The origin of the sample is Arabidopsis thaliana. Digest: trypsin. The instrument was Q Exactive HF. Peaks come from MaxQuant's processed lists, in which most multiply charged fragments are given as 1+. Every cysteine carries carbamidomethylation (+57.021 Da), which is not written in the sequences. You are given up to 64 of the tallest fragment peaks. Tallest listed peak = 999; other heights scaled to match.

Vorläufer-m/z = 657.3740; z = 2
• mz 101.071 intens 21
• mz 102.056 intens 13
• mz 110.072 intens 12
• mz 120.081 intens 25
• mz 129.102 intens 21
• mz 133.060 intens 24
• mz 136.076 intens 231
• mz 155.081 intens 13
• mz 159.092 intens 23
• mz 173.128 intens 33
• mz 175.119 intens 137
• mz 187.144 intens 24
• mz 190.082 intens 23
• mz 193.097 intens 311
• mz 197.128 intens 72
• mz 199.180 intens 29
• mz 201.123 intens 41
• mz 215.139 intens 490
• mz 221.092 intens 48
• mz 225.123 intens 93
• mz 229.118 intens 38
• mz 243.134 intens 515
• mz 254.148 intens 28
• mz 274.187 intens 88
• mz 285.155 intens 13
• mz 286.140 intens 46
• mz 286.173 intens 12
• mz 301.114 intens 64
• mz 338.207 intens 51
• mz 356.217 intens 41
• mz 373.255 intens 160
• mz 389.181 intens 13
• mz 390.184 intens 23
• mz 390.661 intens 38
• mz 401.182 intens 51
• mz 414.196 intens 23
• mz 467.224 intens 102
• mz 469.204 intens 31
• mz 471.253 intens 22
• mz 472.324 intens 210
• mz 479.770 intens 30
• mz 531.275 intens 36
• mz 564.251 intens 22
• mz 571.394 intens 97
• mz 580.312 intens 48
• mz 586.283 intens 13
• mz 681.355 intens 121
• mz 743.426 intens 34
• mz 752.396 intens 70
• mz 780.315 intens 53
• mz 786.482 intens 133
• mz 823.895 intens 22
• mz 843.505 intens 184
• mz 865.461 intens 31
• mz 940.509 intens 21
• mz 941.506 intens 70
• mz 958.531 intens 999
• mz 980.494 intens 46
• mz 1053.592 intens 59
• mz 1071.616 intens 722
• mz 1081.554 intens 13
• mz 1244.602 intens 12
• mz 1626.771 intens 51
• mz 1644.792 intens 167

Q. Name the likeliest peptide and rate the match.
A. ELLN(deam)GQSVVVVR
Confidence: very strong
Lower-ranked matches: none

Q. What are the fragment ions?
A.
101.071 → imm(Q)
102.056 → a1
175.119 → y1
201.123 → int LN(deam)-CO
215.139 → a2
225.123 → b2-H2O
229.118 → int LN(deam)
243.134 → b2
274.187 → y2
286.140 → int LN(deam)G
301.114 → int N(deam)GQ
338.207 → b3-H2O
356.217 → b3
373.255 → y3
414.196 → int LN(deam)GQ
472.324 → y4
479.770 → y9^2
571.394 → y5
786.482 → y7
843.505 → y8
958.531 → y9
1071.616 → y10

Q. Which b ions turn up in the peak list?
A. b2 and b3.

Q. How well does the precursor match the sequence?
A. m/z calculated: 657.3748. Resulting error: -1.2 ppm.

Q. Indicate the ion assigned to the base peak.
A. The ion y9 gives the peak at m/z 958.531; it corresponds to the last 9 residues (NGQSVVVVR), charge 1+.